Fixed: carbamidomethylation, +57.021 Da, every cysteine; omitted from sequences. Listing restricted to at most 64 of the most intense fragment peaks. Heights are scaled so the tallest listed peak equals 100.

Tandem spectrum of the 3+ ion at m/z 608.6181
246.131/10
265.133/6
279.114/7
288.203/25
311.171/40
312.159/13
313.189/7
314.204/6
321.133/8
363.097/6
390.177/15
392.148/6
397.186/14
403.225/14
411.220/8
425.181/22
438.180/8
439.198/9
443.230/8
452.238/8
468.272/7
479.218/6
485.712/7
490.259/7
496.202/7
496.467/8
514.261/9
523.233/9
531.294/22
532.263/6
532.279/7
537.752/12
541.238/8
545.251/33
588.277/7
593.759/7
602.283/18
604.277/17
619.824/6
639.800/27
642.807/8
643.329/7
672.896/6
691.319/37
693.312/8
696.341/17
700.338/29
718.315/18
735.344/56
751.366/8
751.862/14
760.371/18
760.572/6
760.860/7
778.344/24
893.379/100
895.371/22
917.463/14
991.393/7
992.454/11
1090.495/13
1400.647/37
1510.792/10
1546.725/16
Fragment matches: y2 = 288.203; y3 = 403.225; y4 = 531.294; y5 = 691.319; y6 = 778.344; y7 = 893.379; y8 = 992.454; y9++ = 545.251; y10++ = 602.283; y12++ = 700.338; y13 = 1546.725; b4 = 425.181; b7 = 735.344; y4-NH3 = 514.261; y7-H2O++ = 438.180; y10-NH3++ = 593.759; y11-H2O++ = 642.807; b7-NH3 = 718.315; a4 = 397.186; int(PVN) = 311.171; int(DSC) = 363.097
Rank 1: GGYFPVNPVDSCQDLR [secure, 99%]
Mods: only the fixed ones
Calculated monoisotopic mass: 1822.8308 Da
Mass error: +0.9 ppm
Explained intensity: 54%
Backbone bonds with an ion: 11 of 15
Protein's organism: Caulobacter vibrioides
Order not fixed by the main ion series: G1-Y3, P5-V6, L15-R16

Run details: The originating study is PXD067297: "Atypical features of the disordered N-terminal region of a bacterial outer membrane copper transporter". Sampled organism(s): Caulobacter vibrioides NA1000. Periplasmic/OM extraction with Zwittergent, FASP digestion with trypsin or trypsin/Glu-C, nanoElute C18 column, timsTOF Pro PASEF, Mascot search. Conditions of this sample: strain: NA1000; medium: PYE. The proteins were cleaved with trypsin. The mass spectrometer used for acquisition was timsTOF Pro.